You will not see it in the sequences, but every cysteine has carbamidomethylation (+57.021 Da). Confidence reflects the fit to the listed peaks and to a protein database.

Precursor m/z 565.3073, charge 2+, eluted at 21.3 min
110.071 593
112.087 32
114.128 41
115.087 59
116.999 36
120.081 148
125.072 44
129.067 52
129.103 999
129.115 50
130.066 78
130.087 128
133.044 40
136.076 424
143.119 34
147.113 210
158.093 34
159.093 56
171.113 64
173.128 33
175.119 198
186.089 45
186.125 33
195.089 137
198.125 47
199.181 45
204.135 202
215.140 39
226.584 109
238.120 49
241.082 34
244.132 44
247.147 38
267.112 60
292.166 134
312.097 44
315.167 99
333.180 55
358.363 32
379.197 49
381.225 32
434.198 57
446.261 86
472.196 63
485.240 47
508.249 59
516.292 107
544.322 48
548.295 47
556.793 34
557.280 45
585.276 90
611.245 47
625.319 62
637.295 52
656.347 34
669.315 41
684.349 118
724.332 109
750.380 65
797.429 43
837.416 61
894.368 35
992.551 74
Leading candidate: HGNYIVIEGK
Certainty: 99%
Mods: none
Molecular formula: C51H80N14O15
Theoretical neutral mass: 1128.5928 Da
Share of listed intensity explained: 56%
Bond coverage: 8 of 9
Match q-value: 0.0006
Measured neutral mass: 1128.600 Da
Order not fixed by the main ion series: N3-Y4
Matched peaks: 147.113 y1 +K, 204.135 y2 +G, 333.180 y3 +E, 446.261 y4 +I, 992.551 y9, 195.089 b2 +HG, 472.196 b4 +NY, 585.276 b5 +I, 684.349 b6 +V, 797.429 b7 +I, 129.103 y1-H2O, 130.087 y1-NH3, 186.125 y2-H2O, 315.167 y3-H2O, 556.793 parent-NH3 2+, 110.071 imm H, 136.076 imm Y

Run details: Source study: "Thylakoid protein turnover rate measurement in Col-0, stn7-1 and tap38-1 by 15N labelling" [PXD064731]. Sample: Arabidopsis thaliana. Experimental condition: strain: Col-0; genotype: wild type; treatment: 15N metabolic labelling. The digestion used trypsin. The peptide ions were fragmented by HCD; the mass spectrometer was Orbitrap Exploris 240.